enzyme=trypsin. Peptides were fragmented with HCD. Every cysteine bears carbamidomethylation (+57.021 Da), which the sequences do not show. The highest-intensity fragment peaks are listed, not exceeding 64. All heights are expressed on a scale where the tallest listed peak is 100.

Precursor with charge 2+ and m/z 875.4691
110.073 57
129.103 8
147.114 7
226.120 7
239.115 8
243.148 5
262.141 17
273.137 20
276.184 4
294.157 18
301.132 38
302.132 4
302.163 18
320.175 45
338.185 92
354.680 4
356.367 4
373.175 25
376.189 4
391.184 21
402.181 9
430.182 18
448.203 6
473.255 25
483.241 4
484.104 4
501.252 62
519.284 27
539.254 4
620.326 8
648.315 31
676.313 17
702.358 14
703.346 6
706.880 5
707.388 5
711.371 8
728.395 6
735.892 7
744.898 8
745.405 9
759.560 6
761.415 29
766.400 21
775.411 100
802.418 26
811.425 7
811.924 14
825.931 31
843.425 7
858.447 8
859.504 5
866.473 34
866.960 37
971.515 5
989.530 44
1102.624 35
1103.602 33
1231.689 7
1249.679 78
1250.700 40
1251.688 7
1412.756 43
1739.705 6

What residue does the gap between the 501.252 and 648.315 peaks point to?
Delta = 147.063; match: phenylalanine (F) (residue mass 147.068).

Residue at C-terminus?
Lysine, written K.

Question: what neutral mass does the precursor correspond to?
M = (m/z − 1.00728) × 2 = 1748.924 Da.

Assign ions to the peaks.
* 110.073 = H immonium
* 129.103 = y1-H2O
* 147.114 = y1
* 239.115 = int TH
* 243.148 = int NK
* 262.141 = y2
* 273.137 = int HY-CO
* 301.132 = int HY
* 320.175 = b3-H2O
* 338.185 = b3
* 373.175 = y3-H2O
* 376.189 = int FID
* 391.184 = y3
* 402.181 = int THY
* 448.203 = int HYF
* 473.255 = a4
* 483.241 = b4-H2O
* 501.252 = b4
* 519.284 = y4
* 539.254 = int YFID
* 620.326 = a5
* 648.315 = b5
* 706.880 = y11²⁺
* 707.388 = y11²⁺ M+1
* 735.892 = b12-H2O²⁺
* 744.898 = b12²⁺
* 745.405 = b12²⁺ M+1
* 761.415 = y6
* 766.400 = y12-H2O²⁺
* 775.411 = y12²⁺
* 802.418 = b13²⁺
* 825.931 = y13²⁺
* 866.473 = parent-H2O²⁺
* 866.960 = parent-NH3²⁺
* 971.515 = b8-H2O
* 989.530 = y8
* 1102.624 = y9
* 1231.689 = y10-H2O
* 1249.679 = y10
* 1412.756 = y11

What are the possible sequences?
{"VTHYFIDLNKKEN(+0.98)K": 0.99}

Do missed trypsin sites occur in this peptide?
Count: 2. Location: after K10 and K11.

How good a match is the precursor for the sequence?
From the calculated m/z, 875.4621, an error of +7.9 ppm follows.